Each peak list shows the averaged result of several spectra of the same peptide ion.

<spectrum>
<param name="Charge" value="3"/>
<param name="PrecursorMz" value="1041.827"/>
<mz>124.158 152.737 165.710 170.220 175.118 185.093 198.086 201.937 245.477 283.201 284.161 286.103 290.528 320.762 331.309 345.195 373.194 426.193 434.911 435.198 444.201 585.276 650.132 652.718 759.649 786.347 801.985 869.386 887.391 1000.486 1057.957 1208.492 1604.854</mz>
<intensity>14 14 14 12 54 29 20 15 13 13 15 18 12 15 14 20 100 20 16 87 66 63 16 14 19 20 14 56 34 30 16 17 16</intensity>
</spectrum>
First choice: [+144.1021]-GGNPDSNTLISDTTTVIC[+57.0215]LDDYHSLDR (60%) or anything else (40%)
Peak assignments: {"175.118": "y1", "345.195": "a3", "373.194": "b3", "444.201": "y7-H2O++", "585.276": "b5", "786.347": "b7", "869.386": "b8-H2O", "887.391": "b8", "1000.486": "b9"}

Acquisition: The biological material was derived from Arabidopsis thaliana. Precursor fragmentation: HCD.